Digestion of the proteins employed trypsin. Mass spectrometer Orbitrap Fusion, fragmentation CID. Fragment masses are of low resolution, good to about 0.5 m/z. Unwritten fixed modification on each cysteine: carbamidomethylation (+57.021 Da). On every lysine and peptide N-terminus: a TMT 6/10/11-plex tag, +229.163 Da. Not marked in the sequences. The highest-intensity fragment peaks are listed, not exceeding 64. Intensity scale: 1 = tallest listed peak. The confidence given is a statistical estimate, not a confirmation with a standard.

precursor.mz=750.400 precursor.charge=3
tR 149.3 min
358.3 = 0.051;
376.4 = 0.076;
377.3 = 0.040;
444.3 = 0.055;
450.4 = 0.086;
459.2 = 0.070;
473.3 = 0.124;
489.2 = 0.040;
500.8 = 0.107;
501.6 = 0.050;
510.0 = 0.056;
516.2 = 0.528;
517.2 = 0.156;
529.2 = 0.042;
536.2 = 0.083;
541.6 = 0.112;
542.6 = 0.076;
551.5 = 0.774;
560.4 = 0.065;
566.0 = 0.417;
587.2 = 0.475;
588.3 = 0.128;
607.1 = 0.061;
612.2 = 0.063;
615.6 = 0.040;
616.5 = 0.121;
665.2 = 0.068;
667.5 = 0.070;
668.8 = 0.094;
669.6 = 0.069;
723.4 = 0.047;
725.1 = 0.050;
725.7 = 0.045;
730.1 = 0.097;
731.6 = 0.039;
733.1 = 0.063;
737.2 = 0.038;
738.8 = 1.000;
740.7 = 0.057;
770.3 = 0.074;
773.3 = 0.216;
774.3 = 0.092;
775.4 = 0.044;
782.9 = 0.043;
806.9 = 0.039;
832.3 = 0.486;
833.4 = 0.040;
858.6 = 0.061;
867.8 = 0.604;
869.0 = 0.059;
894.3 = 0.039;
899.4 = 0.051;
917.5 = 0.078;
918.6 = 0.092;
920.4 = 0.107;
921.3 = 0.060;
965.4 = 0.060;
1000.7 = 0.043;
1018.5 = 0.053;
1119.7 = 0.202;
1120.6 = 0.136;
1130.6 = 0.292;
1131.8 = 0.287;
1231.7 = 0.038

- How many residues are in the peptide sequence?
  Its length is 17 residues.

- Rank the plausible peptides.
  TLPQTFTTPIFWAPEDR [near certain]

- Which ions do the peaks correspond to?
  516.2: y4; 587.2: y5 +A; 773.3: y6 +W; 920.4: y7 +F; 1130.6: y9 +PI; 566.0: y9 2+; 1231.7: y10 +T; 616.5: y10 2+; 444.3: b2 +TL; 917.5: b6; 1018.5: b7 +T; 1119.7: b8 +T; 560.4: b8 2+; 738.8: b11 2+ +PIF; 832.3: b12 2+ +W; 867.8: b13 2+ +A; 551.5: b8-H2O 2+; 730.1: b11-H2O 2+; 588.3: y5 isotope; 774.3: y6 isotope; 921.3: y7 isotope; 1120.6: b8 isotope

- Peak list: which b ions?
  b2, b6, b7, b8, b11, b12 and b13.

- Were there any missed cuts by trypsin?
  None present.